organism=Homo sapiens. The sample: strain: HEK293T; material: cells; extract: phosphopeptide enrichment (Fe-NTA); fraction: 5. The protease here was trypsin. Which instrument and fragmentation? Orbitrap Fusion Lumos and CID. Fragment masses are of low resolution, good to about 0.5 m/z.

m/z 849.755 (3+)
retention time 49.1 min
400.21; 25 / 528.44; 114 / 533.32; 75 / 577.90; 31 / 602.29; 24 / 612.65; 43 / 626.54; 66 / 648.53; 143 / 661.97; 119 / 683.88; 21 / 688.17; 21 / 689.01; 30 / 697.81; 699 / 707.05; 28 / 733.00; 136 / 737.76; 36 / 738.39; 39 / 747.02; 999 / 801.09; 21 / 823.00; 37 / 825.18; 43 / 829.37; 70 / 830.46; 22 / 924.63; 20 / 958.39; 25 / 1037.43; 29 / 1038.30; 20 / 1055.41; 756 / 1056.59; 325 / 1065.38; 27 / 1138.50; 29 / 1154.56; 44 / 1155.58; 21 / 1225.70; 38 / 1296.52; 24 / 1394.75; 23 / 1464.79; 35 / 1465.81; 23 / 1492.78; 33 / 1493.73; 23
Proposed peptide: [+229.1629]-RFSQGPT[+79.9663]PAAAVPEGTAAEGAPR, probability 0.65; [+229.1629]-RFS[+79.9663]QGPTPAAAVPEGTAAEGAPR, probability 0.35
Positional isomers that this scan does not fully resolve.
Organism: Homo sapiens
Annotated peaks (top candidate):
y_4+: 400.21
y_11++: 528.44
b_2+: 533.32
b_3-H2O+: 602.29
b_9++: 626.54
b_11-H3PO4++: 648.53
b_10++: 661.97
b_11++ or b_12-H3PO4++: 697.81
y_16++: 733.00
b_12++: 747.02
y_18-H3PO4++: 823.00
y_9+: 829.37
y_9+ M+1: 830.46
y_10+: 958.39
y_11+: 1055.41
y_11+ M+1: 1056.59
y_12+: 1154.56
y_12+ M+1: 1155.58
y_13+: 1225.70
y_14+: 1296.52
b_12-H3PO4+: 1394.75
y_16+: 1464.79
y_16+ M+1: 1465.81
b_12+: 1492.78
b_12+ M+1: 1493.73